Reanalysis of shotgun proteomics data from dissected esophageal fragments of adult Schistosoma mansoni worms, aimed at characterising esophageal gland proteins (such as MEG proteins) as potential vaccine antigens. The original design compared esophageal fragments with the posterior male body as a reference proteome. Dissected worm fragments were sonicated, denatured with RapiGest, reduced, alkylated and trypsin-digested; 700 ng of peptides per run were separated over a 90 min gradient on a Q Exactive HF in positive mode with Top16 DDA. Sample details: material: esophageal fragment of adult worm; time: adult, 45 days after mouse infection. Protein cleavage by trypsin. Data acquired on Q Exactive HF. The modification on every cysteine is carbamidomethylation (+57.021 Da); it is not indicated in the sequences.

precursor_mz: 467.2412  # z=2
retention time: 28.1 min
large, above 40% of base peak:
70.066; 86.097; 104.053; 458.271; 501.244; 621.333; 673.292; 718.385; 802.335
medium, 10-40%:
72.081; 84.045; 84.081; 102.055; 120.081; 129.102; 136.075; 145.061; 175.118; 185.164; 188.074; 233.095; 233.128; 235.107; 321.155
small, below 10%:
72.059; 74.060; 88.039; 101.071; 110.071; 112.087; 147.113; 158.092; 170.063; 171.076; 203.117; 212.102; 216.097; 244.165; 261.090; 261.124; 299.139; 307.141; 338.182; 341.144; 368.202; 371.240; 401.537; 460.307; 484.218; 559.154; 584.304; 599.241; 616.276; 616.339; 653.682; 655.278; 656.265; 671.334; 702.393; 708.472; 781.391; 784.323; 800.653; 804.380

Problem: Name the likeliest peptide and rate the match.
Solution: SGAPYSPVR (high)

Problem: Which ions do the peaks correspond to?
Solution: 175.12 = y1; 371.24 = y3; 458.27 = y4; 621.33 = y5; 718.39 = y6; 145.06 = b2; 216.10 = b3; 158.09 = y1-17; 70.07 = P immonium; 72.08 = V immonium; 112.09 = R-17 immonium; 136.08 = Y immonium

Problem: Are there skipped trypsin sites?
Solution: None were missed.

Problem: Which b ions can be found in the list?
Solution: b2 and b3.